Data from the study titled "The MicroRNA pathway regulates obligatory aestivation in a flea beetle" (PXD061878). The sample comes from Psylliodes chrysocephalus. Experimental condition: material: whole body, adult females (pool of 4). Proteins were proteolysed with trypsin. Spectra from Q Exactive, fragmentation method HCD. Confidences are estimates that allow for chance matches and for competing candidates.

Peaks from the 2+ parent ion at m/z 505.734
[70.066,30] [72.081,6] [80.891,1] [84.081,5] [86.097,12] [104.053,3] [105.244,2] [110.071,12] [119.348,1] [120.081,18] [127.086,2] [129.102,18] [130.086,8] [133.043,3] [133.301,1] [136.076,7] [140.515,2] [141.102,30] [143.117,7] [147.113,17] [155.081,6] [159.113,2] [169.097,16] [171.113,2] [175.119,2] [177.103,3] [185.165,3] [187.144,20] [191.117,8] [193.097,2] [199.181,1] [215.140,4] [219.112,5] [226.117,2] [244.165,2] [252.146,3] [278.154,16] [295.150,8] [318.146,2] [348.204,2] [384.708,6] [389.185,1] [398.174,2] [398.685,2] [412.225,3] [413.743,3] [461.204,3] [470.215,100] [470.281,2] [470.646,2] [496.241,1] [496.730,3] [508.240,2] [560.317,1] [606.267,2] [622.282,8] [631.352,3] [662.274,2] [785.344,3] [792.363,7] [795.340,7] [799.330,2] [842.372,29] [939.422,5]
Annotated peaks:
* 147.113 = y1+ +K
* 278.154 = y2+ +M
* 508.240 = y4+ +TE
* 622.282 = y5+ +N
* 785.344 = y6+ +Y
* 842.372 = y7+ +G
* 939.422 = y8+ +P
* 470.215 = y8++
* 169.097 = b2+ +AP
* 226.117 = b3+ +G
* 389.185 = b4+ +Y
* 129.102 = y1-H2O+
* 130.086 = y1-NH3+
* 461.204 = y8-H2O++
* 141.102 = a2+
* 496.730 = prec-H2O++
* 127.086 = PG-CO internal
* 155.081 = PG internal
* 318.146 = PGY internal
* 662.274 = PGYNTE internal
* 70.066 = Imm-P
* 84.081 = Imm-K-NH3
* 104.053 = Imm-M
* 136.076 = Imm-Y
Ranked matches:
1. APGYNTEMK (0.99)
Modifications: none | Molecular formula: C43H67N11O15S | Bonds covered: 7 of 8 | Protein match: Mitochondrial enolase superfamily member 1 (PSYICH_LOCUS1405, A0A9P0G2T3) | Residues the ladder does not order: T6-E7